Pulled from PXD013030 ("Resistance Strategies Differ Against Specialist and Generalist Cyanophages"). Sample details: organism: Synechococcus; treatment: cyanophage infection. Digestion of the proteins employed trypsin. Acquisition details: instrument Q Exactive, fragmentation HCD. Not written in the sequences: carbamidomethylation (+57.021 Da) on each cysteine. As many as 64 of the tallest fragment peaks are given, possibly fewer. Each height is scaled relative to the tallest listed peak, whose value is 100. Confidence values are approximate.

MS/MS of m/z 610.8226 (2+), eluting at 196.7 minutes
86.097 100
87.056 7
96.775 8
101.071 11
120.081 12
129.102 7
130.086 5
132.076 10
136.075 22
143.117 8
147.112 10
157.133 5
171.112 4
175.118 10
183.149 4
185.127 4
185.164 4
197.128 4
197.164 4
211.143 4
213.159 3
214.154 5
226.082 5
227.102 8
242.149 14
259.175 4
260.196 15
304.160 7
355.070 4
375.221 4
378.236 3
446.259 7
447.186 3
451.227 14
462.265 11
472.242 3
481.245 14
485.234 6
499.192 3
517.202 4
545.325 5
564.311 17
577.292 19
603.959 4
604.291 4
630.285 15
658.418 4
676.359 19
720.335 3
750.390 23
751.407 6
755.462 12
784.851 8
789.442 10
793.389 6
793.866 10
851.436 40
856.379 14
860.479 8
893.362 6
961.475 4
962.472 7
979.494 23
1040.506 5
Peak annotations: 86.097 immonium L/I | 851.436 y6+ | 750.390 y5+ | 979.494 y7+ | 564.311 y4+ | 451.227 y3+ | 481.245 y7-H2O++ | 242.149 b3+ | 120.081 immonium F | 101.071 a2+ | 175.118 y1+ | 143.117 int(GI-CO) | 962.472 y7-NH3+ | 304.160 y2+ | 214.154 a3+ | 171.112 int(GI)
Hits:
* AGIQTWLFER (prob. 0.99)
Molecular formula: C57H85N15O15; Theoretical neutral mass: 1219.6350 Da; Mass error: -3.5 ppm; Cleavages seen: 7 of 9; Order taken from the database: A1-I3